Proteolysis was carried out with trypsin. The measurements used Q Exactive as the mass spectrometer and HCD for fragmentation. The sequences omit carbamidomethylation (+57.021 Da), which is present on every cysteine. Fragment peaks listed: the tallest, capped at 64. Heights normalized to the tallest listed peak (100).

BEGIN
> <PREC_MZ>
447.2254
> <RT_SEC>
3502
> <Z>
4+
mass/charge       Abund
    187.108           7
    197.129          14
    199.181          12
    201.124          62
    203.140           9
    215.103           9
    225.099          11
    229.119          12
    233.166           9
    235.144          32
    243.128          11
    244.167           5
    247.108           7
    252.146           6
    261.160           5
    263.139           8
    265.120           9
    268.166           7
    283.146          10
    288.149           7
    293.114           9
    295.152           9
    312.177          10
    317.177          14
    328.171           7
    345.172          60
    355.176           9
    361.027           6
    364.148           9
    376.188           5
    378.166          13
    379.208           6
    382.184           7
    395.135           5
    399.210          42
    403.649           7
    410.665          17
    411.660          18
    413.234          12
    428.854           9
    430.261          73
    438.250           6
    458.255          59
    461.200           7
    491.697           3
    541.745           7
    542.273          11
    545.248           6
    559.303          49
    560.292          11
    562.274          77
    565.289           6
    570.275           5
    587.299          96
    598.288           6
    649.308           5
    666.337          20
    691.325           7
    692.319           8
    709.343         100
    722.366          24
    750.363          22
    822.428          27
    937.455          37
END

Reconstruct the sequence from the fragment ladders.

A precursor at m/z 447.2254 with charge 4+ means a neutral mass of 1784.872 Da.

Reading the y ions from the C-terminus, with water plus a proton (19.018) as the start:
y2 312.177: +293.159 = maybe H + R; order not shown
y3 399.210: +87.033 = S
y4 562.274: +163.064 = Y
y5 709.343: +147.069 = F
y6 822.428: +113.085 = L/I
y7 937.455: +115.027 = D
From the last y ion up to MH+: 848.42 = an unresolved gap

Reading from the N-terminal end, the b series starts at a proton (1.007):
b2 288.149: +287.142 = maybe M + R, or T + W; order not shown
b3 345.172: +57.023 = G
b4 458.255: +113.083 = L/I
b5 587.299: +129.044 = E
b6 750.363: +163.064 = Y

b 750.363 plus y 937.455 differs from the neutral mass plus two protons by 99.07 = V

Combined: {287.142}GLEYVDLFYS{293.159}. These steps give only the mass of each gap. Each L may be isoleucine.

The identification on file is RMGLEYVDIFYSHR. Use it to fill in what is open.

287.142 Da is RM, whose residues add up to 287.142.
293.159 Da is HR, whose residues add up to 293.160.
Calculated mass 1784.867 Da; observed 1784.872 Da.

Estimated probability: 99%
Matched peaks: 312.177 is y2; 399.210 is y3; 562.274 is y4; 709.343 is y5; 355.176 is y5^2; 822.428 is y6; 937.455 is y7; 288.149 is b2; 345.172 is b3; 458.255 is b4; 587.299 is b5; 750.363 is b6; 295.152 is y2-17; 382.184 is y3-17; 545.248 is y4-17; 692.319 is y5-17; 570.275 is b5-17; 317.177 is a3; 430.261 is a4; 559.303 is a5; 722.366 is a6; 187.108 is internal VD-28; 201.124 is internal DI-28; 215.103 is internal VD; 225.099 is internal SH; 229.119 is internal DI; 233.166 is internal IF-28; 235.144 is internal YV-28; 261.160 is internal IF; 263.139 is internal YV; 265.120 is internal EY-28; 293.114 is internal EY; 376.188 is internal DIF; 378.166 is internal YVD